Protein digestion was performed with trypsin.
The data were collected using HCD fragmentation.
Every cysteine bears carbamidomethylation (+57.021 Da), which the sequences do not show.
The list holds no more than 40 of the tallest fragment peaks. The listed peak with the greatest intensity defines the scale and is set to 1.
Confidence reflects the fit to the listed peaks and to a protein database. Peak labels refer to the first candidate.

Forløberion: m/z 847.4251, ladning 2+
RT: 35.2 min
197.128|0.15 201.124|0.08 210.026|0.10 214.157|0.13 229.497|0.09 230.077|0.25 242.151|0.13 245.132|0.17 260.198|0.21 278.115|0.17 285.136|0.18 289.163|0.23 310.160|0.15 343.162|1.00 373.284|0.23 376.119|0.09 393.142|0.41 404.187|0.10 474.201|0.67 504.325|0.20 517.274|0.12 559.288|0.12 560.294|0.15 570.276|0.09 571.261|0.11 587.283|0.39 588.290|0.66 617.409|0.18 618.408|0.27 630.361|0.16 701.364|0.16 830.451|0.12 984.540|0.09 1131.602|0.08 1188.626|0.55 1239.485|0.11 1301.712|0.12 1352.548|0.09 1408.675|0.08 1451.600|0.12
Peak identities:
289.163  y2 +NR
404.187  y3 +D
517.274  y4 +I
630.361  y5 +I
984.540  y6 +K[Biotin]
1131.602  y7 +F
1188.626  y8 +G
1301.712  y9 +I
278.115  b2 +YN
393.142  b3 +D
376.119  b3-NH3
343.162  NDI internal
Sequence: YNDIGFK[Biotin]IIDNR (confidence 0.90)
Monoisotopic mass: 1692.8294 Da | Share of listed intensity explained: 37%